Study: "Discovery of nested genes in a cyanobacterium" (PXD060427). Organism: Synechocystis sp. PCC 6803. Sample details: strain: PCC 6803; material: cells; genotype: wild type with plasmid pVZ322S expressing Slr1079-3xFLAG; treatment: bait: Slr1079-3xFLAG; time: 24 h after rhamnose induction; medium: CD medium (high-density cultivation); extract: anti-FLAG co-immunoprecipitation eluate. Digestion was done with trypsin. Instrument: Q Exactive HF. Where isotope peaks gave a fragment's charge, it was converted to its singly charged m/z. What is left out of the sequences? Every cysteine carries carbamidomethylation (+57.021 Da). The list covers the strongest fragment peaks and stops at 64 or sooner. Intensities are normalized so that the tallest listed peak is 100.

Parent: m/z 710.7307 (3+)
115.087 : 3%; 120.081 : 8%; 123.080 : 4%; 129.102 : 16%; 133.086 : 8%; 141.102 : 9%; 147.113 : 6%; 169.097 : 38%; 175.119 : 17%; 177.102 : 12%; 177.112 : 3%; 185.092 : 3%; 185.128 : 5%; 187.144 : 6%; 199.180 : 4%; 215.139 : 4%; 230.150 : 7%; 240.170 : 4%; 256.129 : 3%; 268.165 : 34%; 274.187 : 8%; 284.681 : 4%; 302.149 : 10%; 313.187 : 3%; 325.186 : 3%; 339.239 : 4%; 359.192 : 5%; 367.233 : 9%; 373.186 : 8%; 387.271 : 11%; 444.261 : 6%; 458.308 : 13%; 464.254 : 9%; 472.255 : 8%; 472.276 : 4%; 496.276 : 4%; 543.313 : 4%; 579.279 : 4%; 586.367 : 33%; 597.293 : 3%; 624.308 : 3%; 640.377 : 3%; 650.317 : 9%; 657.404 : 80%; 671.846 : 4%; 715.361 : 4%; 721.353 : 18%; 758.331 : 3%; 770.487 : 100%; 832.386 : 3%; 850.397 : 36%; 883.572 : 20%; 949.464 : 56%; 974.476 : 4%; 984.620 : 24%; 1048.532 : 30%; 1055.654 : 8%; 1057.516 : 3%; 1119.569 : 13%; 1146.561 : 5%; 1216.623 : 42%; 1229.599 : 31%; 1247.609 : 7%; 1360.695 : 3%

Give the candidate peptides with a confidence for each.
TKEIAGDGTTTATIIAQALVR [0.99]

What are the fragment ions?
y7 (770.487) | y6 (657.404) | y5 (586.367) | b13-H2O (1229.599) | y9 (984.620) | y8 (883.572) | y1 (175.119) | y4 (458.308) | y3 (387.271) | y2 (274.187) | y10 (1055.654) | b13 (1247.609) | b2 (230.150) | internal-TI-CO (187.144) | internal-IA (185.128) | b3 (359.192) | b12 (1146.561) | b5 (543.313) | b10 (974.476) | internal-TI (215.139) | b4 (472.276) | b7 (715.361) | b14-H2O++ (671.846) | internal-IAQ (313.187) | b11-H2O (1057.516) | y6-NH3 (640.377) | b14 (1360.695) | b13++ (624.308)

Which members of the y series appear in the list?
y1, y2, y3, y4, y5, y6, y7, y8, y9 and y10.

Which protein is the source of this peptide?
Chaperonin GroEL 2 (groEL2, P22034), residues 80 to 100.

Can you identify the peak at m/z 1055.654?
The ion y10 accounts for m/z 1055.654: the last 10 residues (ATIIAQALVR), charge 1+.

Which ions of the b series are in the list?
b2, b3, b4, b5, b7, b10, b12, b13 and b14.